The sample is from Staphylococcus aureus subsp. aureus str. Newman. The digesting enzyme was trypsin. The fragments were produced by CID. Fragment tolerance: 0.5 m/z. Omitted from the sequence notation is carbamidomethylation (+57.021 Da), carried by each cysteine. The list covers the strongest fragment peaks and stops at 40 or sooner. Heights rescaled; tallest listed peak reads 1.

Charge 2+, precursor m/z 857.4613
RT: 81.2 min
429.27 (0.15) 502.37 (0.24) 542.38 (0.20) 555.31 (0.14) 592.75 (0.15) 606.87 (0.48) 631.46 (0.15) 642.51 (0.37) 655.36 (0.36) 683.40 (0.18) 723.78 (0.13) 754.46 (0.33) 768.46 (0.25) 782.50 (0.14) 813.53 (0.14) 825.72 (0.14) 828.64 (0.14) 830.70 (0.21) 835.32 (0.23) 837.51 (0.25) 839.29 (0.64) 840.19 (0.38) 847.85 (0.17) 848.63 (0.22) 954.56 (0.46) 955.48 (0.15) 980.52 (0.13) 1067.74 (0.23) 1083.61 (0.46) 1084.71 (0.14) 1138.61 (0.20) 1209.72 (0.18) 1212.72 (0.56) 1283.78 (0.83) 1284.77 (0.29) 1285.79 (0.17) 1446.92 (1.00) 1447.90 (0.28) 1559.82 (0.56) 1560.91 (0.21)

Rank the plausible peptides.
R(+10.01)VYPELSVEEAYIK(+8.01)
Match confidence: high

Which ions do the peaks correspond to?
y(4) (502.37), y(5) (631.46), b(3) (429.27), b(5) (655.36), b(6) (768.46), b(8) (954.56), b(9) (1083.61), b(9)^2 (542.38), b(10) (1212.72), b(10)^2 (606.87), b(11) (1283.78), b(11)^2 (642.51), b(12) (1446.92), b(13) (1559.82), b(7)-H2O (837.51), p-H2O^2 (848.63), b(8) isotope (955.48), b(9) isotope (1084.71), b(11) isotope (1284.77), b(12) isotope (1447.90), b(13) isotope (1560.91)

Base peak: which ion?
Ion: b(12). m/z: 1446.92. Corresponds to the first 12 residues (RVYPELSVEEAY), charge 1+.

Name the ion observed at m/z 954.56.
mz=954.56; ion=b(8); description=the first 8 residues (RVYPELSV), charge 1+